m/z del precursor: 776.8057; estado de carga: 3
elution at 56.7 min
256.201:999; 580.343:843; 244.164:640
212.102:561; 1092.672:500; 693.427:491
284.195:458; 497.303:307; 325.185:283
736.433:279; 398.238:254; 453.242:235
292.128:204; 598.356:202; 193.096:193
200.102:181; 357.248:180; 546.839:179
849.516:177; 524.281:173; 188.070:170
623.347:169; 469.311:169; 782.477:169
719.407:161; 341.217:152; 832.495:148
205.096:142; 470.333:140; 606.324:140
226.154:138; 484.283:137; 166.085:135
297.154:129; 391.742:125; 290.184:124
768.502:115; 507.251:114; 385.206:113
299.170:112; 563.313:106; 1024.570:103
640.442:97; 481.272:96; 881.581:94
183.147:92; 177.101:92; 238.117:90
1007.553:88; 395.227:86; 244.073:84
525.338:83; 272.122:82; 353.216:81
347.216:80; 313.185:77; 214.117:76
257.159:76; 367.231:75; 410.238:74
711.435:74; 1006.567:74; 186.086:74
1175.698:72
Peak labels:
int(QG): 186.086
int(AQ): 200.102
int(PN): 212.102
int(GGV): 214.117
y2-H2O: 226.154
y2: 244.164
a2: 256.201
b2: 284.195
int(QAV): 299.170
int(IAQ): 313.185
int(LPN): 325.185
b3: 341.217
y3: 357.248
int(GVLP): 367.231
b4: 398.238
int(PNIQ): 453.242
a5: 469.311
y4: 470.333
b5: 497.303
int(PNIQA): 524.281
y10++: 546.839
b6-H2O: 580.343
b6: 598.356
int(PNIQAV): 623.347
y6: 640.442
b7-H2O: 693.427
b7: 711.435
y7: 768.502
b8: 782.477
y8: 881.581
b11-H2O: 1006.567
b11-NH3: 1007.553
b11: 1024.570
y10: 1092.672
Sequence: [+57.0215]-LLGGVTIAQGGVLPNIQAVLLPK
P(correct): 75%
Alternative assignments: anything else (25%)
Observed mass: 2327.395 Da

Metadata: Protease used: trypsin. The technique used to fragment the peptides was HCD.